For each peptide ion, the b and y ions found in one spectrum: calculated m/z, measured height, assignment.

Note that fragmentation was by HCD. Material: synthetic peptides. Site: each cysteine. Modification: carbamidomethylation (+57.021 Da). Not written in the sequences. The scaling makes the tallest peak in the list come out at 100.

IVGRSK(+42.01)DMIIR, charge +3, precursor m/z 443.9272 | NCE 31
175.119 11 y1
213.160 3 b2
288.203 3 y2
401.287 2 y3
532.328 13 y4
559.311 100 y9++
608.845 91 y10++
647.354 4 y5
817.460 1 y6
904.492 4 y7
929.487 3 b8
1042.571 2 b9

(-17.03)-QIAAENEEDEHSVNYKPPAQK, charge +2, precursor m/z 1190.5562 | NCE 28
275.171 3 y2
296.160 3 b3
367.198 3 b4
443.261 9 y4
540.314 100 y5
668.409 8 y6
699.362 3 y12++
739.326 6 b7
942.940 5 y16++
945.515 11 y8
1007.461 6 y17++
1044.584 4 y9
1078.498 3 y19++
1117.503 10 b20++
1131.616 14 y10
1249.497 6 b11
1268.675 7 y11
1336.529 7 b12
1397.717 3 y12
1435.597 5 b13
1512.744 3 y13
1549.640 4 b14
1712.703 6 b15
1840.798 24 b16

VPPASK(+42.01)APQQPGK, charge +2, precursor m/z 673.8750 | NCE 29
147.113 1 y1
197.128 14 b2
294.181 1 b3
301.187 16 y3
365.218 2 b4
575.814 13 y11++
622.356 2 b6
624.341 100 y12++
654.357 11 y6
693.393 5 b7
725.394 5 y7
895.500 2 y8
982.532 5 y9
1046.563 4 b10
1053.569 3 y10
1150.621 38 y11

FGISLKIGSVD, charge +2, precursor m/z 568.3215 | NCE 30
134.045 21 y1
205.097 30 b2
233.113 10 y2
318.181 11 b3
405.213 11 b4
466.277 3 y9++
490.251 11 y5
618.346 28 y6
646.392 4 b6
731.430 24 y7
759.476 4 b7
818.462 100 y8
903.530 19 b9
931.546 13 y9
988.567 23 y10
1002.598 5 b10

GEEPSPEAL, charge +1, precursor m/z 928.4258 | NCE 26
187.071 5 b2
316.114 6 b3
413.167 3 b4
429.234 100 y4
500.199 6 b5
516.266 5 y5
597.251 3 b6
613.319 100 y6
726.294 13 b7
742.362 9 y7
797.331 33 b8

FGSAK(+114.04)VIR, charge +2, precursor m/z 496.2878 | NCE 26
175.119 39 y1
205.097 52 b2
288.203 33 y2
292.129 24 b3
315.208 7 y4++
350.727 16 y5++
363.166 4 b4
387.271 46 y3
394.243 80 y6++
422.754 54 y7++
605.304 18 b5
629.409 62 y4
700.446 53 y5
704.373 16 b6
787.478 85 y6
817.457 20 b7
844.500 100 y7

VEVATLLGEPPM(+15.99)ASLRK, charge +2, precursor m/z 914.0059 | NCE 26
229.118 8 b2
328.187 10 b3
399.224 5 b4
416.298 4 y3
500.271 8 b5
574.367 3 y5
613.356 20 b6
714.898 9 y13++
726.440 14 b7
750.416 7 y14++
783.461 6 b8
799.950 12 y15++
912.504 13 b9
915.508 100 y8
1044.551 14 y9
1101.572 88 y10
1214.656 34 y11
1327.740 15 y12
1428.788 13 y13
1499.825 4 y14

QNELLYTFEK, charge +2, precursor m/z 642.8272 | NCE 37
147.113 66 y1
243.109 22 b2
276.155 71 y2
372.151 21 b3
423.224 87 y3
485.235 3 b4
524.271 89 y4
687.335 100 y5
800.419 80 y6
913.503 32 y7
1042.546 12 y8